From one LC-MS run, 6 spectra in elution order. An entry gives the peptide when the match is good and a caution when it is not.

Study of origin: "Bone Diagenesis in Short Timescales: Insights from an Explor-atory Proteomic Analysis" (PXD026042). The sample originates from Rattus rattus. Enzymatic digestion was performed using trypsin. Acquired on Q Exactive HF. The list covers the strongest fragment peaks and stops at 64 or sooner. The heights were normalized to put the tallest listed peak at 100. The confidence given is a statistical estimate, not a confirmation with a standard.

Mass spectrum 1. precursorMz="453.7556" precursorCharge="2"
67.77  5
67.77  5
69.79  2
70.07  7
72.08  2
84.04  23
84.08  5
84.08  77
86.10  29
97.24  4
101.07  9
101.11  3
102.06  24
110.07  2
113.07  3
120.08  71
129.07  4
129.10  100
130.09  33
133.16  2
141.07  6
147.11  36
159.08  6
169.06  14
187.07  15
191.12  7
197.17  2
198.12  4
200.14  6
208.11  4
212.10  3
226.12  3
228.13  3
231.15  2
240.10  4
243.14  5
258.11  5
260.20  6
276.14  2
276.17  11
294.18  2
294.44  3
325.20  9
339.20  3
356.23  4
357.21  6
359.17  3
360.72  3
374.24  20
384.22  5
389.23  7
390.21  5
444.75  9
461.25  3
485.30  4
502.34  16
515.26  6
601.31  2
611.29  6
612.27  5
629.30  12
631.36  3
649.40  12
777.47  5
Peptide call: EGAFKNLK, 0.99
Modified residues: none | Explained intensity: 85% | Measured neutral mass: 905.497 Da | Residues the ladder does not order: none
What each peak is:
67.77  5 unknown
67.77  5 unknown
69.79  2 unknown
70.07  7 unknown
72.08  2 unknown
84.04  23 immonium E-18
84.08  5 unknown
84.08  77 immonium K-17
86.10  29 immonium L/I
97.24  4 unknown
101.07  9 int. GA-28
101.11  3 immonium K
102.06  24 a1
110.07  2 unknown
113.07  3 unknown
120.08  71 immonium F
129.07  4 int. GA
129.10  100 y1-18
130.09  33 y1-17
133.16  2 unknown
141.07  6 unknown
147.11  36 y1
159.08  6 a2
169.06  14 b2-18
187.07  15 b2
191.12  7 unknown
197.17  2 unknown
198.12  4 unknown
200.14  6 int. NL-28
208.11  4 unknown
212.10  3 unknown
226.12  3 unknown
228.13  3 int. NL
231.15  2 unknown
240.10  4 b3-18
243.14  5 int. KN
258.11  5 b3
260.20  6 y2
276.14  2 unknown
276.17  11 int. FK
294.18  2 unknown
294.44  3 unknown
325.20  9 y5^2
339.20  3 unknown
356.23  4 y3-18
357.21  6 y3-17
359.17  3 unknown
360.72  3 y6^2
374.24  20 y3
384.22  5 unknown
389.23  7 y7^2
390.21  5 int. FKN
444.75  9 precursor-18^2
461.25  3 int. AFKN
485.30  4 y4-17
502.34  16 y4
515.26  6 b5-18
601.31  2 unknown
611.29  6 unknown
612.27  5 unknown
629.30  12 b6-18
631.36  3 unknown
649.40  12 y5
777.47  5 y7

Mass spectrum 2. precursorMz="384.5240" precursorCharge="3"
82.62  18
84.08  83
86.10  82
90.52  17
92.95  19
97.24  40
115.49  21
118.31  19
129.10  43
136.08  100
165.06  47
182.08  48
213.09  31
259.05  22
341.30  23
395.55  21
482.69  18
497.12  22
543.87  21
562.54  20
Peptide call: unidentified
Measured neutral mass: 1150.550 Da

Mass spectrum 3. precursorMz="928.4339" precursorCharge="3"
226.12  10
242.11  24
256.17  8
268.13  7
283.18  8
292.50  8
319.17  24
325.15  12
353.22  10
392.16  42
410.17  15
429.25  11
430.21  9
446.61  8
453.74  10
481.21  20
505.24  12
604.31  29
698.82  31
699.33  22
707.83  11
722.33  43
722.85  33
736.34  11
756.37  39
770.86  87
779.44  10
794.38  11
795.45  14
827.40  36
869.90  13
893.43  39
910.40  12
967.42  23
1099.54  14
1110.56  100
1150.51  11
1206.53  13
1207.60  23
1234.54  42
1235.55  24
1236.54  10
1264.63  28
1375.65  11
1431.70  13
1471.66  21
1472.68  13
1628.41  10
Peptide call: no reliable match
Measured neutral mass: 2782.280 Da

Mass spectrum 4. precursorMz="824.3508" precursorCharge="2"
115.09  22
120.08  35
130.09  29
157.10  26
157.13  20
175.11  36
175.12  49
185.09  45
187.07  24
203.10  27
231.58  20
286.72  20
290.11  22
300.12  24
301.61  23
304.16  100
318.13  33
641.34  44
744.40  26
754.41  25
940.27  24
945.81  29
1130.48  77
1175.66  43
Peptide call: not identified
Measured neutral mass: 1646.687 Da

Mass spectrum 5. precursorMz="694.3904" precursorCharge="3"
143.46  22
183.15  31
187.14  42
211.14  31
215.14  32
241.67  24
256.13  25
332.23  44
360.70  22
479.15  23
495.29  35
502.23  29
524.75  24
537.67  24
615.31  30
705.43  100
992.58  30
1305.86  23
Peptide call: LTPGTYTLEITSVPLYGKK, 0.90
Modified residues: none | Explained intensity: 68% | Measured neutral mass: 2080.149 Da | Residues the ladder does not order: L1-T2, P3-I10, T11-V13, P14-L15, G17-K19
What each peak is:
143.46  22 unknown
183.15  31 int. PL-28
187.14  42 a2
211.14  31 int. PL
215.14  32 b2
241.67  24 unknown
256.13  25 int. TPG
332.23  44 y3
360.70  22 unknown
479.15  23 unknown
495.29  35 y4
502.23  29 unknown
524.75  24 unknown
537.67  24 unknown
615.31  30 b6-18
705.43  100 y6
992.58  30 y9
1305.86  23 unknown

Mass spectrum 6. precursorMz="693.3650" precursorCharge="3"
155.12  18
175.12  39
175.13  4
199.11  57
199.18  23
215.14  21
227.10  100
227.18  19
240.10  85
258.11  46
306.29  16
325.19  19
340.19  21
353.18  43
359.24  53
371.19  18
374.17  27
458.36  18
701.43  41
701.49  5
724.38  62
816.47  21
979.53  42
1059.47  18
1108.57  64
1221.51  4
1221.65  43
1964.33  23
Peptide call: not identified
Measured neutral mass: 2077.073 Da